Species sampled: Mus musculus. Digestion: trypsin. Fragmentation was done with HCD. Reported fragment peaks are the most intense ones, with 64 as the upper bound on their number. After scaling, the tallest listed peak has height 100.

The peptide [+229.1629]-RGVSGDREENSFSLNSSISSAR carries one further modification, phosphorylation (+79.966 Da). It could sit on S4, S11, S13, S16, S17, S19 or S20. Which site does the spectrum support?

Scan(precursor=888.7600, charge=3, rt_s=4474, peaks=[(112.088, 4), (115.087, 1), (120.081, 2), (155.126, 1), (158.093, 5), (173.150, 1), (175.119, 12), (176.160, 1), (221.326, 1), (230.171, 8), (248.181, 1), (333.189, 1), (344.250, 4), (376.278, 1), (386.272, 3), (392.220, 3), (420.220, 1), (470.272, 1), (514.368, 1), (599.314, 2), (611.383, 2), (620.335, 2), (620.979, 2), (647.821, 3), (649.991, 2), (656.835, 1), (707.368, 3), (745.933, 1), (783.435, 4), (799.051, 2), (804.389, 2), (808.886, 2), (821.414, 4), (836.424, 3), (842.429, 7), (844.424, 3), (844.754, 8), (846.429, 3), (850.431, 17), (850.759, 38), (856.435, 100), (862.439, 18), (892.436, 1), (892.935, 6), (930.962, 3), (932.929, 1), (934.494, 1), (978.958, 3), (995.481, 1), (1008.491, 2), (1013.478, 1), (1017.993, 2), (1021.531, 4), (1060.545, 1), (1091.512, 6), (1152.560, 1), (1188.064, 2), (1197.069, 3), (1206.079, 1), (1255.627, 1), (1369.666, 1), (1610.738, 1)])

The peptide is [+229.1629]-RGVS[+79.9663]GDREENSFSLNSSISSAR; the site is S4. It is S4, and not S11, that fits y16(2+) at 892.436, y12 at 1255.627 and y13 at 1369.666. S4, not S13, is consistent with y16(2+) at 892.436, y10 at 1021.531 and y12 at 1255.627. There is a fit between y7 at 707.368, y8 at 821.414 and y10 at 1021.531 and S4, and none between y7 at 707.368, y8 at 821.414 and y10 at 1021.531 and S16.

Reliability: near certain, 99%
Peaks accounted for:
- immonium R-NH3, 112.09
- immonium F, 120.08
- y1-NH3, 158.09
- y1, 175.12
- cleaved tag, 230.17
- y3, 333.19
- b1, 386.27
- b6-H3PO4(2+), 392.22
- y4, 420.22
- b7-H3PO4(2+), 470.27
- a3, 514.37
- b9-H3PO4(2+), 599.31
- b4-H3PO4, 611.38
- y6, 620.34
- y7, 707.37
- b6-H3PO4, 783.44
- y8-NH3, 804.39
- y8, 821.41
- y16(2+), 892.44
- y9, 934.49
- y10, 1021.53
- y12, 1255.63
- y13, 1369.67
- y15-NH3, 1610.74